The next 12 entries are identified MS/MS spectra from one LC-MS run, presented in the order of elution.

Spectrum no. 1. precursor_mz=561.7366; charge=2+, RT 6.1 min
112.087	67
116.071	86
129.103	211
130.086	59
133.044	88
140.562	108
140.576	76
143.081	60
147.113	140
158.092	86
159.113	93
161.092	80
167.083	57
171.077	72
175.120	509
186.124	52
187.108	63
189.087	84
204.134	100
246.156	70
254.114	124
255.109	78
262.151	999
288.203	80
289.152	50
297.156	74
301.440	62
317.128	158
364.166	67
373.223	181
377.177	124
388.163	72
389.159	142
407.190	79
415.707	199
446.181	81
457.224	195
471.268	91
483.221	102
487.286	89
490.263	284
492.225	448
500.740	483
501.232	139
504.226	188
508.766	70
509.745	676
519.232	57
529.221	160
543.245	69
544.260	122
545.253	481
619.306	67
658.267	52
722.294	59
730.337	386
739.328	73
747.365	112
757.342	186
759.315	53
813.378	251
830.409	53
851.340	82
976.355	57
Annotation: y1 +K 147.113, y2 +G 204.134, y3 +C[Carbamidomethyl] 364.166, y7 851.340, y8^2 +R 504.226, b4 529.221, b5 +E 658.267, b6 +T 759.315, b8 +C[Carbamidomethyl]G 976.355, y1-H2O 129.103, y1-NH3 130.086, y2-H2O 186.124, y2-NH3 187.108, b2-NH3 255.109, Imm-R-NH3 112.087, Imm-C(cam) 133.044
Top hit: DRPC[Carbamidomethyl]ETC[Carbamidomethyl]GK 0.90
Error: -0.7 ppm

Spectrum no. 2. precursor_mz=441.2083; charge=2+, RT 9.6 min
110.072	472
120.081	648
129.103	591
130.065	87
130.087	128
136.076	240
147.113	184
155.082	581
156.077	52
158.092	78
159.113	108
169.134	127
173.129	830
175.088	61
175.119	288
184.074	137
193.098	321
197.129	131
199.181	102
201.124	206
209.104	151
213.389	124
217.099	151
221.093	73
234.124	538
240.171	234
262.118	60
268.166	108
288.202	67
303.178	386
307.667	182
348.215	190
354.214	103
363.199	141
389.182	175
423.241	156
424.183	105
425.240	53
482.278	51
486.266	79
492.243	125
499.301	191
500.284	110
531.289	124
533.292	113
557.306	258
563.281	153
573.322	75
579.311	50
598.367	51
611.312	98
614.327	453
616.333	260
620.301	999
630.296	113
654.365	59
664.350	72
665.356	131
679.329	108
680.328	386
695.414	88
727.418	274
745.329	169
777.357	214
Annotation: y1 +R 175.119, y3 +ST 363.199, y4 +E 492.243, y5 +A 563.281, y6 +G 620.301, b2 +NF 262.118, y1-NH3 158.092, a2 234.124, Imm-F 120.081
Top hit: NFGAESTR 0.99
Error: -2.1 ppm

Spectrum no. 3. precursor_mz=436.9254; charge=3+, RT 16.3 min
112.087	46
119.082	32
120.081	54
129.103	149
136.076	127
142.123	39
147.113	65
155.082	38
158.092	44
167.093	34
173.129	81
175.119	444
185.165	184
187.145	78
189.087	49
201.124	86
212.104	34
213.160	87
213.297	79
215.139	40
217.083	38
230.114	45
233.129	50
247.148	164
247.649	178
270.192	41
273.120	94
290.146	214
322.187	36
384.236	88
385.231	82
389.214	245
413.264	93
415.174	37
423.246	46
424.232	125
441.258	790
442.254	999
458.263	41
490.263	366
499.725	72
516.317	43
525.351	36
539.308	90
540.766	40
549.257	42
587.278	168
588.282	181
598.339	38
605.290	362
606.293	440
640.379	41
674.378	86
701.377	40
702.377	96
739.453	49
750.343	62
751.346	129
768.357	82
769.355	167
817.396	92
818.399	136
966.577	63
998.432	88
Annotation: y1 +K 147.113, y4 +HIK 525.351, y5 +D 640.379, y6 +V 739.453, y8 +NL 966.577, y10^2 +TQ 598.339, b2 +LT 215.139, y1-H2O 129.103, y9-NH3^2 539.308, a2 187.145
Top hit: LTQNLVDHIKK 0.90
Error: -1.3 ppm
Probable co-eluting peptide: RLNGPYDTVDR [z=3] - y1 175.119, b2 270.192, y2 290.146, b3 384.236, y3 389.214, b4 441.258, y4 490.263, y5 605.290, b6 701.377, y6 768.357

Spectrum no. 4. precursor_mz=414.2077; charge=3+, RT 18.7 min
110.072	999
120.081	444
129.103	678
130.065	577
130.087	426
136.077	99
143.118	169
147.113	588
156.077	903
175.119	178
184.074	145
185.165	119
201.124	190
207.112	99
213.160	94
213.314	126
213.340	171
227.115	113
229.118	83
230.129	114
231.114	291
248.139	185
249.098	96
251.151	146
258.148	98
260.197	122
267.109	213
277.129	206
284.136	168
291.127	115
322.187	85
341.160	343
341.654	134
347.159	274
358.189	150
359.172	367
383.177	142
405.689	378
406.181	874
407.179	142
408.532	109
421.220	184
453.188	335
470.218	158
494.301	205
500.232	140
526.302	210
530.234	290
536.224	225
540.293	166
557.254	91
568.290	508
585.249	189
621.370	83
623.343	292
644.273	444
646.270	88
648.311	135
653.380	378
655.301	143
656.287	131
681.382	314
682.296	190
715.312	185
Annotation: y1 +K 147.113, y3^2 +HE 207.112, y4 +L 526.302, b4 530.234, b5 +N 644.273, b6 +A 715.312, y1-H2O 129.103, y1-NH3 130.087, y2-H2O 258.148, y2-NH3^2 130.065, precursor-NH3^3 408.532, int ALH 322.187, Imm-H 110.072, Imm-F 120.081
Top hit: [Gln->pyro-Glu]-QRFDNALHEK 0.99
Error: +1.3 ppm

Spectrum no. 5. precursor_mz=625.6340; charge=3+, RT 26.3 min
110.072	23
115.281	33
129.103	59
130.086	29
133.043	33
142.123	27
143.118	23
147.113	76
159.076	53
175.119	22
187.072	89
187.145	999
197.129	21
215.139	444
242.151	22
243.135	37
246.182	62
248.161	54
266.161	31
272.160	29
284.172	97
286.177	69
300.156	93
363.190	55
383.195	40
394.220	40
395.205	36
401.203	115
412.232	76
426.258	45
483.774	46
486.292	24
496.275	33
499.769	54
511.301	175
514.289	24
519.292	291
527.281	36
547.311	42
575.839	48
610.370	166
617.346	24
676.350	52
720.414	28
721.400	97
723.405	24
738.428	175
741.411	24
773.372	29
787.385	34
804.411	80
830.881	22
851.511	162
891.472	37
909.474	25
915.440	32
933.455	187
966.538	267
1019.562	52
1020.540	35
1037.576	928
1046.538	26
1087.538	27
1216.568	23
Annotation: y1 +K 147.113, y2 +V 246.182, y7 773.372, y11 1087.538, y12 +E 1216.568, y16^2 830.881, b2 +LT 215.139, y1-H2O 129.103, y1-NH3 130.086, b2-H2O 197.129, a2 187.145, int GIE 300.156, int AVSH 395.205, Imm-H 110.072, Imm-C(cam) 133.043
Top hit: LTC[Carbamidomethyl]NGIEGSAVSHTSDVK 0.90
Error: -2.0 ppm
Probable co-eluting peptide: TIADLQVVQHK [z=2] - y2 284.172, b3 286.177, b4 401.203, y3 412.232, y4 511.301, b5 514.289, y5 610.370, y6 738.428, b7 741.411, y7 851.511, y8 966.538, y9 1037.576

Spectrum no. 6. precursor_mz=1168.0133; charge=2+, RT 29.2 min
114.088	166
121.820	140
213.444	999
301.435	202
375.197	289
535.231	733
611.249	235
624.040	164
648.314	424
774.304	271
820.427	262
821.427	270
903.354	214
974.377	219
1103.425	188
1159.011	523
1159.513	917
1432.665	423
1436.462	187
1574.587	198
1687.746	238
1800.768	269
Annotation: y3 +NNK 375.197, y4 +C[Carbamidomethyl] 535.231, y5 +I 648.314, y12 1432.665, b5 611.249, b6 +Y 774.304, b7 +E 903.354, b8 +A 974.377, b9 +E 1103.425, b14 1687.746, b15 +I 1800.768, precursor-H2O^2 1159.011, precursor-NH3^2 1159.513
Top hit: ETEHNYEAETQQNIIC[Carbamidomethyl]NNK 0.90
Error: -2.7 ppm

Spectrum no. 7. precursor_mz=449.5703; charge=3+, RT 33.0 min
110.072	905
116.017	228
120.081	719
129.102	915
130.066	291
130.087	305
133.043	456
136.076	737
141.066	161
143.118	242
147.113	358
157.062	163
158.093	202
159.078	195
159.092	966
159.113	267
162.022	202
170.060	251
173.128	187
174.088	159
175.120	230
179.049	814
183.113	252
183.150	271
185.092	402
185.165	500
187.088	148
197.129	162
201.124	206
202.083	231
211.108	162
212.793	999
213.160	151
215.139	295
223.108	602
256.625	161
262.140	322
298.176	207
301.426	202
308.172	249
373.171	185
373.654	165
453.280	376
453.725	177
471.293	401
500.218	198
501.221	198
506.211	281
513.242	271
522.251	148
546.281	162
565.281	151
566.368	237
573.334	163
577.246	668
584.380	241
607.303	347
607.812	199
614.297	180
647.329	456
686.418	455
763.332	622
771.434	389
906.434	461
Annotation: y1 +K 147.113, y2 +D 262.140, y4 +DE 506.211, y5 +A 577.246, y6 +W 763.332, b4 471.293, b5 +I 584.380, y1-H2O 129.102, y1-NH3 130.087, y3-H2O 373.171, y3-H2O^2 187.088, y6-NH3^2 373.654, b4-H2O 453.280, b5-H2O 566.368, Imm-W 159.092
Top hit: KLQTIWADEDK 0.99
Error: +1.0 ppm

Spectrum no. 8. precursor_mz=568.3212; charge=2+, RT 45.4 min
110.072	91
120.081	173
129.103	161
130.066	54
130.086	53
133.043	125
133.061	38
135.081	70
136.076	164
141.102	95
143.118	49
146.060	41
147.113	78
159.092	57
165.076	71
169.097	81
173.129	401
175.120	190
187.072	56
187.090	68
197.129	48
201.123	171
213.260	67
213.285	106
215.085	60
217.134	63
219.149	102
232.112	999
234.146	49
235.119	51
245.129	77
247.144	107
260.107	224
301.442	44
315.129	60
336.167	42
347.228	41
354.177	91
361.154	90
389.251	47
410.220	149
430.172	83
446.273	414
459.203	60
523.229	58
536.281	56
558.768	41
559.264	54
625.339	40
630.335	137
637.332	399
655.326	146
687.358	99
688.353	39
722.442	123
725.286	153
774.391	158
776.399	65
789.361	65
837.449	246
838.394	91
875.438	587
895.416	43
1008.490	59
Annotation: y1 +K 147.113, y2 +S 234.146, y3 +L 347.228, y6 +YIV 722.442, b2 +AD 187.072, b3 +Q 315.129, y1-H2O 129.103, y1-NH3 130.086, Imm-Y 136.076
Top hit: ADQVYIVLSK 0.90
Error: -0.6 ppm

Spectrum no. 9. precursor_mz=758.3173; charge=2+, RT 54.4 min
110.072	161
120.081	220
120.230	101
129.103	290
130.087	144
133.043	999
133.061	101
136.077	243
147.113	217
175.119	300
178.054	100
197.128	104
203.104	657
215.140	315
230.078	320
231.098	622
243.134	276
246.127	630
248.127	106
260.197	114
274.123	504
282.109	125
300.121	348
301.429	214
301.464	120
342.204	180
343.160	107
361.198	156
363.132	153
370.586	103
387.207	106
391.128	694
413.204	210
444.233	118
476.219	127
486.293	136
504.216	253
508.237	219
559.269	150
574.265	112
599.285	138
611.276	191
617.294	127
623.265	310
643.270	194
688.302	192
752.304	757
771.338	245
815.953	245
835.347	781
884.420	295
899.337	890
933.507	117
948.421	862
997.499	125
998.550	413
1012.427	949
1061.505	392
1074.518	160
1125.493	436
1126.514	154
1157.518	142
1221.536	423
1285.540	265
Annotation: y1 +R 175.119, y2 +W 361.198, y3 +M[Oxidation] 508.237, y4 +D 623.265, y5 +E 752.304, y6 +M[Oxidation] 899.337, y7 +L 1012.427, y8 +L 1125.493, y9 +C[Carbamidomethyl] 1285.540, y9^2 643.270, b2 +TE 231.098, b3 +C[Carbamidomethyl] 391.128, b4 +L 504.216, b5 +L 617.294, y3-CH4SO 444.233, y5-CH4SO 688.302, y6-CH4SO 835.347, y7-CH4SO 948.421, y8-CH4SO 1061.505, y9-CH4SO 1221.536, y9-CH4SO^2 611.276, b5-H2O 599.285, a2 203.104, a3 363.132, a4 476.219, int C[Carbamidomethyl]LL 387.207, Imm-C(cam) 133.043
Top hit: TEC[Carbamidomethyl]LLM[Oxidation]EDM[Oxidation]WR 0.99
Error: -0.2 ppm

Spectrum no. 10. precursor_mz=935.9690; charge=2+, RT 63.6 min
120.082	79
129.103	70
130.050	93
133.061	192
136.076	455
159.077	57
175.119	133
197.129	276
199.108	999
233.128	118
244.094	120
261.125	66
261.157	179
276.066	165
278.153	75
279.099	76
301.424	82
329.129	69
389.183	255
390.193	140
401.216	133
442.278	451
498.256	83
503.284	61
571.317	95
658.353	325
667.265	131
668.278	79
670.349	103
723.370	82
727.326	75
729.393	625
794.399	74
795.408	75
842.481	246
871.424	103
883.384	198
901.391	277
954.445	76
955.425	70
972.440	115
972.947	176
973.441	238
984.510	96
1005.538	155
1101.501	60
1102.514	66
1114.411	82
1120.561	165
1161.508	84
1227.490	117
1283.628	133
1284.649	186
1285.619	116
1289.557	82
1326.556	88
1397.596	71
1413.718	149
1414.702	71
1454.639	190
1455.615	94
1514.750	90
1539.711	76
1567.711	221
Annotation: y1 +R 175.119, y3 +PE 401.216, y6 +PAT 670.349, y8 +NS 871.424, y9 +L 984.510, y13 1413.718, y14 +T 1514.750, b3 +DAG 244.094, a2 159.077, Imm-F 120.082
Top hit: DAGLTGPFQLNSPATPER 0.90
Error: +0.7 ppm

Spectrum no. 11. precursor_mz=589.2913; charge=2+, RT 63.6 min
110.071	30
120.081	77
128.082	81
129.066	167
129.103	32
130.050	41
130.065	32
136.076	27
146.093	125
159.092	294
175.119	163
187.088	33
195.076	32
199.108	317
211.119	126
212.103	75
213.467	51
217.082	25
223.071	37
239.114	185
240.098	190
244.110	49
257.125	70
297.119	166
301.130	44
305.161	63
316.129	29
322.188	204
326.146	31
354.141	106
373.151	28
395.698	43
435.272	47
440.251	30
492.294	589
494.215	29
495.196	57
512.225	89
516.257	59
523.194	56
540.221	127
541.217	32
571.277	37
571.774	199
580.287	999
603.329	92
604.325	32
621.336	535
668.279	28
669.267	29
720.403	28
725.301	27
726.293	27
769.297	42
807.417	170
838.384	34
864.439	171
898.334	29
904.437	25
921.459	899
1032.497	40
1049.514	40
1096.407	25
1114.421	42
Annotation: y1 +R 175.119, y2 +F 322.188, y3 +I 435.272, y4 +G 492.294, y5 +E 621.336, y6 +W 807.417, y7 +G 864.439, y8 +G 921.459, y9 +Q 1049.514, b2 +QQ 257.125, y2-NH3 305.161, y5-H2O 603.329, y6-NH3^2 395.698, y8-NH3 904.437, y9-NH3 1032.497, y9-H2O^2 516.257, b2-H2O 239.114, b2-NH3 240.098, b3-NH3 297.119, b4-NH3 354.141, b5-NH3 540.221, b6-H2O 668.279, b6-NH3 669.267, b7-H2O 725.301, b8-H2O 838.384, precursor-H2O^2 580.287, int GW 244.110, int GGW 301.130, int WE 316.129, int GWE 373.151, Imm-F 120.081, Imm-W 159.092
Top hit: QQGGWEGIFR 0.99
Error: +0.4 ppm

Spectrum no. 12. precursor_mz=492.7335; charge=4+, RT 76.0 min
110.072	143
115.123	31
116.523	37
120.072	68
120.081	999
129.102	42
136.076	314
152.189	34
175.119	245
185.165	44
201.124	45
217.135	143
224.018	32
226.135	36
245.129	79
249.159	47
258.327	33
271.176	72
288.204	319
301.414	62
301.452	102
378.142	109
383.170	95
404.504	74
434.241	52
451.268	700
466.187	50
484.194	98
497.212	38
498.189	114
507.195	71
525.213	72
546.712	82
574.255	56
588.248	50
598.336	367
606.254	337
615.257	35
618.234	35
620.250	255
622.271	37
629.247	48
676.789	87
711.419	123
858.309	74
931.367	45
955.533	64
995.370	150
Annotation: y1 +R 175.119, y2 +I 288.204, y3 +Y 451.268, y3^2 226.135, y4 +F 598.336, y5 +L 711.419, y7 +PF 955.533, b8^2 507.195, b10^2 +PF 629.247, y2-NH3 271.176, y3-NH3 434.241, b3-H2O 378.142, b4-H2O 525.213, b7-H2O 858.309, b8-H2O 995.370, b8-H2O^2 498.189, b9-H2O^2 546.712, b10-H2O^2 620.250, b11-H2O^2 676.789, int PF-CO 217.135, int PF 245.129, int DHPF 497.212, Imm-H 110.072, Imm-F 120.081, Imm-Y 136.076
Top hit: EEHFM[Oxidation]ADHPFLFYIR 0.90
Error: +0.7 ppm

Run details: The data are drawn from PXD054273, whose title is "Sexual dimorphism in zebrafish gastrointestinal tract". The sample derives from Danio rerio. The sample: material: gastrointestinal tract. Digested with trypsin. Fragmentation was carried out by HCD, with Q Exactive HF as the instrument.